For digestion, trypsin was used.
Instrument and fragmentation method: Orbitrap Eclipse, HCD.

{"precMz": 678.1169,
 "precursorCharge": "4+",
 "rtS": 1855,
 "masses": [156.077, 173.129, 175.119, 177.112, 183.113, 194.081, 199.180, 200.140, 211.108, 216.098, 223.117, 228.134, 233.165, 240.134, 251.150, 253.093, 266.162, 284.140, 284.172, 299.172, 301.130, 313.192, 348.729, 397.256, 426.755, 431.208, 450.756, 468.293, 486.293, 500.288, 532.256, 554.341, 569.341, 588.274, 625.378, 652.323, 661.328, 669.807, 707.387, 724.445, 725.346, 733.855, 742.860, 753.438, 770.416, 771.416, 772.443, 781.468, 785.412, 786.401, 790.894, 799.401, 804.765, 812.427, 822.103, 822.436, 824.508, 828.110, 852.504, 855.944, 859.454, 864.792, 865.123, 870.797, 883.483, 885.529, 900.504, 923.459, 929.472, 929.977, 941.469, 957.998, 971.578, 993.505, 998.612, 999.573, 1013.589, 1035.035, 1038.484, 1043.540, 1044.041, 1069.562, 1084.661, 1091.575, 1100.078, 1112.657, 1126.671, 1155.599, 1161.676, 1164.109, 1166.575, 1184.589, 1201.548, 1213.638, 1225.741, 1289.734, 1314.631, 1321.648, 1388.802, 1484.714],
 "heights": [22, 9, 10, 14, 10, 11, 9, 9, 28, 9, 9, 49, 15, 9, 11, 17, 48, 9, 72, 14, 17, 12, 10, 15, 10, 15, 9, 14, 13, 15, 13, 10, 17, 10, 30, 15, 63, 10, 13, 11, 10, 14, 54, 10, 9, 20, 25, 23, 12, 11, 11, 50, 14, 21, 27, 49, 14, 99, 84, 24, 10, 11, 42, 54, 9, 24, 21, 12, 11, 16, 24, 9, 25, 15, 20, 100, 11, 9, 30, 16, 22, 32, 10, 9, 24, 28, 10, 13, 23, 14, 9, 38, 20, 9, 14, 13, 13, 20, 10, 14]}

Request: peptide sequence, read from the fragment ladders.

For the precursor at m/z 678.1169 in charge state 4+, the neutral mass is 2708.438 Da.

y ladder, read from the C-terminal end, beginning with water plus a proton (19.018):
y2 284.172: +265.154 = a gap that fits H + K (order open)
y3 397.256: +113.084 = L/I
y4 468.293: +71.037 = A
y5 569.341: +101.048 = T
y7 812.427: +243.086 = a gap that fits D + Q, or E + N, or G + W (order open)
y8 941.469: +129.042 = E
y9 1069.562: +128.093 = K
y10 1184.589: +115.027 = D
y11 1321.648: +137.059 = H
y12 1484.714: +163.066 = Y
Mass difference, last y ion to MH+: 1224.73 = an open gap

The b ladder begins at 1.007 (a proton) and is read from the N-terminus:
b2 228.134: +227.127 = a gap that fits A + R, or L/I + N, or Q + V (order open)
b3 299.172: +71.038 = A
b5 554.341: +255.169 = a gap that fits R + V (order open)
b6 625.378: +71.037 = A
b7 724.445: +99.067 = V
b8 781.468: +57.023 = G
b9 852.504: +71.036 = A
b10 999.573: +147.069 = F
b11 1112.657: +113.084 = L/I
b12 1225.741: +113.084 = L/I
b13 1388.802: +163.061 = Y

The steps fix {227.127}A{255.169}AVGAFLLYHDKE{243.086}TAL{265.154}, where a mass stands for residues that they leave open. Each L may be isoleucine.

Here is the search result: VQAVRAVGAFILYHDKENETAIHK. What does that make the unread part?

227.127 Da is VQ, whose residues add up to 227.127.
255.169 Da is VR, whose residues add up to 255.170.
243.086 Da is NE, whose residues add up to 243.086.
265.154 Da is HK, whose residues add up to 265.154.
The peptide's calculated mass is 2708.440 Da.

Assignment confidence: 99%
Matched peaks: a2 (200.140), b2-NH3 (211.108), b2 (228.134), int IH (251.150), int HD (253.093), y2-H2O (266.162), y2 (284.172), b3 (299.172), int YH (301.130), b6^2+ (313.192), y3 (397.256), b9^2+ (426.755), y4 (468.293), b10^2+ (500.288), b5 (554.341), y5 (569.341), b6 (625.378), y11-H2O^2+ (652.323), y11^2+ (661.328), b7 (724.445), y12-H2O^2+ (733.855), y12^2+ (742.860), y20^3+ (771.416), b8 (781.468), y13-NH3^2+ (790.894), y13^2+ (799.401), y7 (812.427), a9 (824.508), y22^3+ (828.110), b9 (852.504), y14^2+ (855.944), y23^3+ (870.797), y8-H2O (923.459), y15^2+ (929.472), y15^2+ M+1 (929.977), y8 (941.469), a10 (971.578), y17^2+ (993.505), b10 (999.573), y9 (1069.562), a11 (1084.661), b11 (1112.657), y10-H2O (1166.575), y10 (1184.589), b22^2+ (1213.638), b12 (1225.741), y11 (1321.648), b13 (1388.802), y12 (1484.714)